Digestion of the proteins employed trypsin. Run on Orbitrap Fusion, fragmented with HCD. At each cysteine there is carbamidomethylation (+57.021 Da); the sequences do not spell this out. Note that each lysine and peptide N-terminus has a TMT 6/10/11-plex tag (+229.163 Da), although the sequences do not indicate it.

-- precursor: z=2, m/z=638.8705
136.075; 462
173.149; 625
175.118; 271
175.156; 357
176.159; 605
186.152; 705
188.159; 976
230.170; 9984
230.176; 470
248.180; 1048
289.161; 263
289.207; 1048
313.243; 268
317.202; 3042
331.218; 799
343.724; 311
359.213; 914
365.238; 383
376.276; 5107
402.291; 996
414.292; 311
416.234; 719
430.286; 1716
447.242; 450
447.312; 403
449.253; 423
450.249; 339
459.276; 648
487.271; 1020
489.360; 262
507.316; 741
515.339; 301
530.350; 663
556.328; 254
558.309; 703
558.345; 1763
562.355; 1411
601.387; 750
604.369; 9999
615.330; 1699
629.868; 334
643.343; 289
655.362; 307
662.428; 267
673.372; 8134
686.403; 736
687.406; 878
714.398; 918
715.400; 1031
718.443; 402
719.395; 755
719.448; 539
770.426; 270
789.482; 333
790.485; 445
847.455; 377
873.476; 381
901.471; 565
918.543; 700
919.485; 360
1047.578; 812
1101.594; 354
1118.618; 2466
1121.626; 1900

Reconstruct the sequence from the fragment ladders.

The precursor has m/z 638.8705 and charge 2+, which gives a neutral mass of 1275.726 Da.

y ladder, starting at 19.018 for water plus a proton, read from the C-terminus:
y1 376.276: +357.258 = K(+229.16)
y2 507.316: +131.040 = M
y3 604.369: +97.053 = P
y4 719.395: +115.026 = D
y5 847.455: +128.060 = Q
Final y -> MH+: 429.28 = a mass that would fit L/I + S, or T + V, after taking off the terminal +229.16

The b series is read from the N-terminus and starts from a proton (1.007):
b1 317.202: +316.195 = S with the terminal +229.16
b2 430.286: +113.084 = L/I
b3 558.345: +128.059 = Q
b4 673.372: +115.027 = D
b5 770.426: +97.054 = P
b6 901.471: +131.045 = M
MH+ minus water minus the last b ion: 357.25 = K(+229.16)

The match is the peptide SLQDPMK. Its calculated mass is 1275.726 Da. The ladders do not distinguish L from I.

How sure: secure, 99%
Fragment assignments:
- whole tag, 230.170
- a1, 289.207
- b1, 317.202
- y1, 376.276
- a2, 402.291
- b2, 430.286
- y2, 507.316
- a3, 530.350
- b3, 558.345
- y3, 604.369
- precursor-H2O²⁺, 629.868
- b4-H2O, 655.362
- b4, 673.372
- y4, 719.395
- b5, 770.426
- y5, 847.455
- b6, 901.471
Likely co-fragmented peptide: EGAAGVWK, charge 2, m/z 638.38; its peaks: b2 416.234, b3 487.271, b4 558.309, y2 562.355, b5 615.330, b6 714.398, y4 718.443, y5 789.482